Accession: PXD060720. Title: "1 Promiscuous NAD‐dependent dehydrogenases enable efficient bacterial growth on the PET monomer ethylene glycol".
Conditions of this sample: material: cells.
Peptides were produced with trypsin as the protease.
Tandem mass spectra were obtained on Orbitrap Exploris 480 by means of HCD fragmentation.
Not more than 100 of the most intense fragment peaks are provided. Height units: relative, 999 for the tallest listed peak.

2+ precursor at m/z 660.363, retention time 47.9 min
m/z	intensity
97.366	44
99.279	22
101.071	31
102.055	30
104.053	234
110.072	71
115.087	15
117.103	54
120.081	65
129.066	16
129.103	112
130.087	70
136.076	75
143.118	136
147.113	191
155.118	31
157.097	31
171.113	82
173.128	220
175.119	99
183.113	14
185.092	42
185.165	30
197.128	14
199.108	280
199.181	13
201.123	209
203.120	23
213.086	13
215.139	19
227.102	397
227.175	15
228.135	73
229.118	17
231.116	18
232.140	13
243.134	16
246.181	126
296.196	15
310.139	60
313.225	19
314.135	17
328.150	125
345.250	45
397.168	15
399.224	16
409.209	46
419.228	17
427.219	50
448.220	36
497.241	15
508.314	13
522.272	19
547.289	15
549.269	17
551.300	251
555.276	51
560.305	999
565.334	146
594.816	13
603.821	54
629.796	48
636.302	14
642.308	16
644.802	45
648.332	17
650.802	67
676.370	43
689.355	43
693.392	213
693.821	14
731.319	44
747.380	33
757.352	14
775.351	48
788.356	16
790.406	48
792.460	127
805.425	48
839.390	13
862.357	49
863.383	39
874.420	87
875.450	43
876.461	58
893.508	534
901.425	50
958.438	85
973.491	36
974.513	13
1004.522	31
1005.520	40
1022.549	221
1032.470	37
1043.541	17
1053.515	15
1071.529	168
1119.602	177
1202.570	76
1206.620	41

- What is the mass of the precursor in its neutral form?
  1318.711 Da, i.e. (m/z − 1.00728) × 2.

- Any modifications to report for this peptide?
  No, there is none to report.

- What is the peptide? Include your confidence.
  LSPETVQGYVVK (confidence 0.99)

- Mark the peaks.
  560.305	y10^2
893.508	y8
227.102	int PE
199.108	int PE-28
551.300	y10-18^2
1022.549	y9
173.128	a2
693.392	y6
201.123	b2
147.113	y1
1119.602	y10
565.334	y5
792.460	y7
246.181	y2
328.150	int PET
129.103	y1-18
136.076	immonium Y
228.135	int VQ
130.087	y1-17
310.139	int PET-18
603.821	y11^2
555.276	int PETVQ
427.219	b4
409.209	b4-18
345.250	y3
676.370	y6-17
185.092	int SP
1005.520	y9-17
448.220	int VQGY
157.097	int SP-28
101.071	immonium Q
102.055	immonium E
314.135	int SPE
419.228	int GYVV
399.224	a4
183.113	b2-18
594.816	y11-18^2
508.314	y4

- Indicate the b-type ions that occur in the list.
  b2 and b4.

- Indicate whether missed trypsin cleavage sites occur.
  None.

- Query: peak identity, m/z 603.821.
  The signal at m/z 603.821 is annotated y11^2: the last 11 residues (SPETVQGYVVK), charge 2+.

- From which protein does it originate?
  Uncharacterized protein (Pden_0111, A1AY84), residues 112 to 123.